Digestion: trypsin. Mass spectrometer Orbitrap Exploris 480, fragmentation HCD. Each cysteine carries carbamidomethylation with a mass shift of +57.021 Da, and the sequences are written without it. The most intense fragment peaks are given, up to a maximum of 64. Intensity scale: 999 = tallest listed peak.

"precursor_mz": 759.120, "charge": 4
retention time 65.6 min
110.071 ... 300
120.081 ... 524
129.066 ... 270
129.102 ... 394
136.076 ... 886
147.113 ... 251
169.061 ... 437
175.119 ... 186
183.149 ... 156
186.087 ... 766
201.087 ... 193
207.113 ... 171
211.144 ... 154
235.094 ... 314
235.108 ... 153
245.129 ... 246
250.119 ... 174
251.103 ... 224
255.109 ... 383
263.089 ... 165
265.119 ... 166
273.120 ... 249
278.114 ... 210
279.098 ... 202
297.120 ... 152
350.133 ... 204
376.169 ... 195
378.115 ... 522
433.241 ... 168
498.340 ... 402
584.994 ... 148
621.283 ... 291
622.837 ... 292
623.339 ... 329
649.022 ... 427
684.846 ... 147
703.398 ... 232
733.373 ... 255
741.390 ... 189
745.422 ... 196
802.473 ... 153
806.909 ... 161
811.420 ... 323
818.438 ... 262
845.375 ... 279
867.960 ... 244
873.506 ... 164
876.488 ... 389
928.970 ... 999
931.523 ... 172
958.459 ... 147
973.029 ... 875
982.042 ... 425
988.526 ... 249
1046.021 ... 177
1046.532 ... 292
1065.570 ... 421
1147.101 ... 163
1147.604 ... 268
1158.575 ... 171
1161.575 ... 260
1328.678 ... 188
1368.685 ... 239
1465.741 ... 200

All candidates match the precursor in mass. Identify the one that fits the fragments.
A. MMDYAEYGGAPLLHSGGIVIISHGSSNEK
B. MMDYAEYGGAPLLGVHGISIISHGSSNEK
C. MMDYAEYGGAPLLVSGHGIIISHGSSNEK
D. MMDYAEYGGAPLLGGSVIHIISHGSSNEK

Select B (MMDYAEYGGAPLLGVHGISIISHGSSNEK).

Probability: 0.99
Fragment annotation: y1+ +K at 147.113; y6+ at 621.283; y8+ +SH at 845.375; y9+ +I at 958.459; y11+ +SI at 1158.575; y13+ +GI at 1328.678; y14+ +H at 1465.741; y14++ at 733.373; y16++ +GV at 811.420; y17++ +L at 867.960; y19++ +PL at 973.029; y19+++ at 649.022; y22++ +GGA at 1065.570; y23++ +Y at 1147.101; b2+ +MM at 263.089; b3+ +D at 378.115; y1-H2O+ at 129.102; a2+ at 235.094; int. GGA at 186.087; int. YGG at 278.114; int. DYA at 350.133; immonium H at 110.071; immonium Y at 136.076; y23++ isotope at 1147.604